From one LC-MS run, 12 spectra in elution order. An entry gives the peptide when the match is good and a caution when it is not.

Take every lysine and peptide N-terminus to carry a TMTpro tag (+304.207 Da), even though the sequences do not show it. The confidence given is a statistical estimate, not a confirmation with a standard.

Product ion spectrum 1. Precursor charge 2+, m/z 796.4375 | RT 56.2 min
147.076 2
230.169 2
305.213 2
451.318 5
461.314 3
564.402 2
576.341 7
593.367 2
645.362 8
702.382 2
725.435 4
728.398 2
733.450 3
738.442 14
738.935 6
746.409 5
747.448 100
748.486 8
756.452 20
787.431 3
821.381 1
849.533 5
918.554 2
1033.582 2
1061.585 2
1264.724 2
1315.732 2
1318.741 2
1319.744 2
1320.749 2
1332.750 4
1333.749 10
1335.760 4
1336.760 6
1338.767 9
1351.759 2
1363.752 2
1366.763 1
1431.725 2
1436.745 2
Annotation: 305.21 is tag ion, 451.32 is y1, 461.31 is b1, 564.40 is y2, 576.34 is b2, 645.36 is b3-H3PO4, 746.41 is b4-H3PO4, 747.45 is precursor-H3PO4++, 748.49 is y4, 787.43 is precursor-H2O++, 849.53 is y5, 918.55 is y6-H3PO4, 1033.58 is y7-H3PO4
Plausible peptides:
1. RDS(+79.97)TPSLK, probability 0.95

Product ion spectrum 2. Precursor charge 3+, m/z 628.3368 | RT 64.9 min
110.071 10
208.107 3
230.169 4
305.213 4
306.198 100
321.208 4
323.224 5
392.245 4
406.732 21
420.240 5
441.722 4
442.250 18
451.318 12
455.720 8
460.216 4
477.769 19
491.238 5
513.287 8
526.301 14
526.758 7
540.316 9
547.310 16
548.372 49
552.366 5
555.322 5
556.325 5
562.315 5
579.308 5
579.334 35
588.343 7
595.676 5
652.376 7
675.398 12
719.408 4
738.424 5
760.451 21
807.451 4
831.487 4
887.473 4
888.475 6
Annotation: 110.07 is immonium H, 305.21 is tag ion, 392.25 is b1, 406.73 is b5-H3PO4++, 442.25 is b6-H3PO4++, 451.32 is y1, 455.72 is b5++, 477.77 is b7-H3PO4++, 491.24 is b6++, 513.29 is b8-H3PO4++, 526.76 is b7++, 548.37 is y2, 562.32 is b3-H3PO4, 595.68 is precursor-H3PO4+++, 675.40 is b4-H3PO4, 760.45 is y4, 831.49 is y5
Plausible peptides:
1. STS(+79.97)LHAAAPDPK, probability 0.65
2. ST(+79.97)SLHAAAPDPK, probability 0.30

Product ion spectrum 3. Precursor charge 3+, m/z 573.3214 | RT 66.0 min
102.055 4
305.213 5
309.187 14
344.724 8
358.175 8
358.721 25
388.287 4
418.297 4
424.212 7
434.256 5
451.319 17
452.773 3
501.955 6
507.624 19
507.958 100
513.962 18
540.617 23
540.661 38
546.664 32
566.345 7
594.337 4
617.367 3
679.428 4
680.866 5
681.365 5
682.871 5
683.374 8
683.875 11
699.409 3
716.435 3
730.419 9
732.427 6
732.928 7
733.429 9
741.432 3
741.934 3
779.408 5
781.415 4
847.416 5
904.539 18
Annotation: 305.21 is tag ion, 309.19 is b3-H3PO4++, 358.18 is b3++, 358.72 is b4-H3PO4++, 451.32 is y1, 452.77 is y6++, 540.66 is precursor-H3PO4+++, 566.35 is y2, 617.37 is b3-H3PO4, 679.43 is y3, 716.44 is b4-H3PO4, 904.54 is y6
Plausible peptides:
1. SRS(+79.97)VPGALDK, probability 0.60
2. S(+79.97)RSVPGALDK, probability 0.35

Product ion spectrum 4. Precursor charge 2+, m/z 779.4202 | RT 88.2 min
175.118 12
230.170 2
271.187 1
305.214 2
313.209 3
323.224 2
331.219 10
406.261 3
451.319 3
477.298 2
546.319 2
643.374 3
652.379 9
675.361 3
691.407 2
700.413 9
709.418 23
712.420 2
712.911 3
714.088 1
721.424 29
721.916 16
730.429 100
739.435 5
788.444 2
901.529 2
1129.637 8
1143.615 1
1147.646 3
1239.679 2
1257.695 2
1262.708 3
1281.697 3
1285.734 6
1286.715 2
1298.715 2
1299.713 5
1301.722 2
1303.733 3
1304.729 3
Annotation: 175.12 is y1, 305.21 is tag ion, 313.21 is y2-H2O, 331.22 is y2, 406.26 is b1, 477.30 is b2, 546.32 is b3-H3PO4, 643.37 is b9-H3PO4++, 675.36 is b4-H3PO4, 730.43 is precursor-H3PO4++, 788.44 is b5-H3PO4, 901.53 is b6-H3PO4, 1129.64 is b8-H3PO4, 1285.73 is b9-H3PO4
Plausible peptides:
1. TAS(+79.97)ELLLDRR, probability 0.98

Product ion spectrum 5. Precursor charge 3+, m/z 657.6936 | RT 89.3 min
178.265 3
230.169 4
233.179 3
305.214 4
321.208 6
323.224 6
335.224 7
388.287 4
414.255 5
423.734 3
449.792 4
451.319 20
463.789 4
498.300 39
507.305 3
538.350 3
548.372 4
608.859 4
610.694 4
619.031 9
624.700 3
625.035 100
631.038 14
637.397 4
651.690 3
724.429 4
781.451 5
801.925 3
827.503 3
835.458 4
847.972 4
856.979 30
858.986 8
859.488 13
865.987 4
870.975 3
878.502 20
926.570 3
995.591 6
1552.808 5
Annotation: 305.21 is tag ion, 321.21 is b3-H2O++, 414.26 is b5++, 451.32 is y1, 463.79 is b6++, 498.30 is b7-H3PO4++, 625.04 is precursor-H3PO4+++, 637.40 is y2, 651.69 is precursor-H2O+++, 724.43 is y3, 781.45 is y4, 827.50 is b5, 878.50 is y5, 926.57 is b6, 995.59 is b7-H3PO4
Plausible peptides:
1. RPTPAVS(+79.97)PGSWK, probability 0.65

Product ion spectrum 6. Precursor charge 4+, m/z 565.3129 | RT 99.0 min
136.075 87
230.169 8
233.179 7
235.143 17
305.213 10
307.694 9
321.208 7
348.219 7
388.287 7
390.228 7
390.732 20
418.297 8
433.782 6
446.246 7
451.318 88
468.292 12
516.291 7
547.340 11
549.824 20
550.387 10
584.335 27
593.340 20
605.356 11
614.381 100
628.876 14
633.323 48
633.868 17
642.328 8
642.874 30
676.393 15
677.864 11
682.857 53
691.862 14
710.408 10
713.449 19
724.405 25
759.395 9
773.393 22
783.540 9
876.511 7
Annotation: 136.08 is immonium Y, 305.21 is tag ion, 307.69 is y2++, 433.78 is b2++, 451.32 is y1, 468.29 is b3-H3PO4++, 549.82 is b4-H3PO4++, 593.34 is b5-H3PO4++, 614.38 is y2, 633.32 is b5-H2O++, 642.33 is b5++, 642.87 is b6-H3PO4++, 682.86 is b6-H2O++, 691.86 is b6++, 713.45 is y3, 724.41 is b7-H3PO4++, 773.39 is b7++, 876.51 is y4
Plausible peptides:
1. KES(+79.97)YSVYVYK, probability 0.99

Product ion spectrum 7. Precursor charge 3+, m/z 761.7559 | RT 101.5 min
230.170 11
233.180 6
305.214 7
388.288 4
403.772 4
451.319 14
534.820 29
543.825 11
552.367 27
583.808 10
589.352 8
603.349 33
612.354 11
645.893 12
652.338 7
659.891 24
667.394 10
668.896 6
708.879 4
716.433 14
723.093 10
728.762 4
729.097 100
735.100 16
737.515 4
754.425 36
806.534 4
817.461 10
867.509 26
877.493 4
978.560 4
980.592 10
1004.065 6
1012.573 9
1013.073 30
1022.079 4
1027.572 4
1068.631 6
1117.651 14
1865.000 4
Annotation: 305.21 is tag ion, 403.77 is b2-H3PO4++, 451.32 is y1, 534.82 is b4-H3PO4++, 552.37 is y2, 583.81 is b4++, 603.35 is b5-H3PO4++, 652.34 is b5++, 659.89 is b6-H3PO4++, 667.39 is y3, 708.88 is b6++, 716.43 is b7-H3PO4++, 729.10 is precursor-H3PO4+++, 737.52 is b1, 754.43 is y4, 806.53 is b2-H3PO4, 817.46 is b9-H3PO4++, 867.51 is y5, 980.59 is y6, 1068.63 is b4-H3PO4, 1117.65 is y7
Plausible peptides:
1. KS(+79.97)FDHLISDTK, probability 0.99

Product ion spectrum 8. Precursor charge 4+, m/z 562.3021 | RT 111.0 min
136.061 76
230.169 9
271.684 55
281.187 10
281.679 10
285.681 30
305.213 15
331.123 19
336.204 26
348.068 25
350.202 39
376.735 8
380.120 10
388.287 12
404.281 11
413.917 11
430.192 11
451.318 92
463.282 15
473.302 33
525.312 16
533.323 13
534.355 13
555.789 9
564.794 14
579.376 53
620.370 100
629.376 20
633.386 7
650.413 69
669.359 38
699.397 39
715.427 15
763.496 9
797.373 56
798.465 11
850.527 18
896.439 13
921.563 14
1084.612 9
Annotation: 281.68 is y2-NH3++, 305.21 is tag ion, 331.12 is internal-GSAD, 404.28 is b1, 451.32 is y1, 473.30 is b2-H3PO4, 579.38 is y2, 633.39 is y3-NH3, 650.41 is y3, 699.40 is b4-H3PO4, 763.50 is y4, 797.37 is b4, 798.47 is b5-H3PO4, 850.53 is y5, 896.44 is b5, 921.56 is y6
Plausible peptides:
1. VS(+79.97)PEVGSADVASIAQK, probability 0.98

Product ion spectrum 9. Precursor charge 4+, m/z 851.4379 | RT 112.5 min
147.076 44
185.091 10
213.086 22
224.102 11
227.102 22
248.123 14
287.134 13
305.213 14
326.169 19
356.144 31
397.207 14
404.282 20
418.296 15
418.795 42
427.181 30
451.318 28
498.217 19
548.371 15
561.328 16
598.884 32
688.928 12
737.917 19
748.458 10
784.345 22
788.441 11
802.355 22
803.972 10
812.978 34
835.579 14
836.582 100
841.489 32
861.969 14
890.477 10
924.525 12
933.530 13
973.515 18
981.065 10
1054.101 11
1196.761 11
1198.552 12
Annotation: 147.08 is y1, 185.09 is internal-PS, 213.09 is internal-PD, 227.10 is internal-PE, 248.12 is y2, 287.13 is y3-H2O, 305.21 is tag ion, 326.17 is internal-PDL, 356.14 is internal-PEE, 397.21 is internal-PDLA, 404.28 is b1, 418.80 is b2++, 427.18 is internal-APEE, 498.22 is internal-PEEAA, 598.88 is b6-H3PO4++, 737.92 is b8-H2O++, 748.46 is b9-H3PO4++, 784.35 is y8-H2O, 788.44 is b9-H2O++, 802.36 is y8, 812.98 is b10-H3PO4++, 836.58 is b2, 841.49 is b11-H3PO4++, 861.97 is b10++, 890.48 is b11++, 933.53 is b13-H3PO4++, 973.52 is b13-H2O++, 1054.10 is b15-H3PO4++, 1196.76 is b6-H3PO4, 1198.55 is y12
Plausible peptides:
1. VKPPPS(+79.97)PTTEGPSLQPDLAPEEAAGTQ, probability 0.90

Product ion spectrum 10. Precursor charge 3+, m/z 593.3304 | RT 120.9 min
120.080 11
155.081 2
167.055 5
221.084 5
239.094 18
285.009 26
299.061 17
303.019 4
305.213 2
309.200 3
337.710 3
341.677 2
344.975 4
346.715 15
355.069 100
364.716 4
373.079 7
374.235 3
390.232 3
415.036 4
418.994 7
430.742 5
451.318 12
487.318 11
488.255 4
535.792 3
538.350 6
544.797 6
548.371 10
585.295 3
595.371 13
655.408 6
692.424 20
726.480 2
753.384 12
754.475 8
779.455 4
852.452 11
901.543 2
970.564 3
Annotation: 120.08 is immonium F, 305.21 is tag ion, 337.71 is y4-H2O++, 346.72 is y4++, 390.23 is y5++, 451.32 is y1, 487.32 is b2-H3PO4, 538.35 is y2, 585.30 is b2, 595.37 is y3, 655.41 is b4-H3PO4, 692.42 is y4, 753.38 is b4, 754.48 is b5-H3PO4, 779.46 is y5, 852.45 is b5, 901.54 is b6-H3PO4
Plausible peptides:
1. S(+79.97)LPAVFSPGSK, probability 0.95

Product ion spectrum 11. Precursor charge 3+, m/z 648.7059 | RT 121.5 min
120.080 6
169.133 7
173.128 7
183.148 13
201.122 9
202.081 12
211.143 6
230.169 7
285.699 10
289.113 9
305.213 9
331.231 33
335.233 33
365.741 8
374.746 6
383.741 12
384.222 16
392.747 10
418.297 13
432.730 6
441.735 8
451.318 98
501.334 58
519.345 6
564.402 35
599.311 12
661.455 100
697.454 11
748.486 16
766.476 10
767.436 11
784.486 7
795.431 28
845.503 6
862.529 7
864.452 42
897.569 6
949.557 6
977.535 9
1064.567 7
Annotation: 173.13 is internal-SL-CO, 183.15 is internal-PI-CO, 201.12 is internal-SL, 202.08 is internal-SN, 211.14 is internal-PI, 289.11 is internal-SNS, 305.21 is tag ion, 331.23 is y3++, 365.74 is y4-H2O++, 374.75 is y4++, 418.30 is b1, 451.32 is y1, 501.33 is b2-H3PO4, 564.40 is y2, 599.31 is b2, 661.46 is y3, 697.45 is b4-H3PO4, 748.49 is y4, 767.44 is a4, 784.49 is b5-H3PO4, 795.43 is b4, 845.50 is y5-NH3, 862.53 is y5, 864.45 is b5-H2O, 897.57 is b6-H3PO4, 949.56 is y6, 977.54 is b6-H2O, 1064.57 is b7-H2O
Plausible peptides:
1. LT(+79.97)PVSLSNSPIK, probability 0.99

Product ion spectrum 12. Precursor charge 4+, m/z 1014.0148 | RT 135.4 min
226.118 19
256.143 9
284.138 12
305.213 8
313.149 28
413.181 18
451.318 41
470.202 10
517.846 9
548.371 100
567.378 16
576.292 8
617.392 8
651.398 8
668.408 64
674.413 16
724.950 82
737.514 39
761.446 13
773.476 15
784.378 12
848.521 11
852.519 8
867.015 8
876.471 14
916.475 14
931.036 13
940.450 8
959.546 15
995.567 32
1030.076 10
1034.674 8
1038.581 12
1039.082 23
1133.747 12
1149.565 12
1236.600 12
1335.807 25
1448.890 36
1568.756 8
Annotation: 226.12 is internal-PQ, 256.14 is internal-PW-CO, 284.14 is internal-PW, 305.21 is tag ion, 313.15 is internal-SPQ, 413.18 is internal-PWE, 451.32 is y1, 470.20 is internal-PWEG, 517.85 is b4++, 548.37 is y2, 567.38 is b5++, 617.39 is y3-H3PO4, 668.41 is b7++, 674.41 is y4-H3PO4, 724.95 is b8++, 737.51 is b1, 761.45 is y5-H3PO4, 773.48 is b9++, 784.38 is y13-H3PO4++, 876.47 is y6-H3PO4, 931.04 is b11++, 940.45 is y16-H3PO4++, 959.55 is b12++, 1030.08 is b14-NH3++, 1034.67 is b4, 1038.58 is b14++, 1039.08 is b14++ isotope, 1133.75 is b5, 1149.57 is y9-H3PO4, 1236.60 is y10-H3PO4, 1335.81 is b7, 1448.89 is b8
Plausible peptides:
1. KPSLVSDLPWEGASPQSPSFSGSEDSGS(+79.97)PK, probability 0.98

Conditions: Recorded for this sample: fraction: 1. Cleaved with trypsin. For these spectra the fragmentation method was HCD.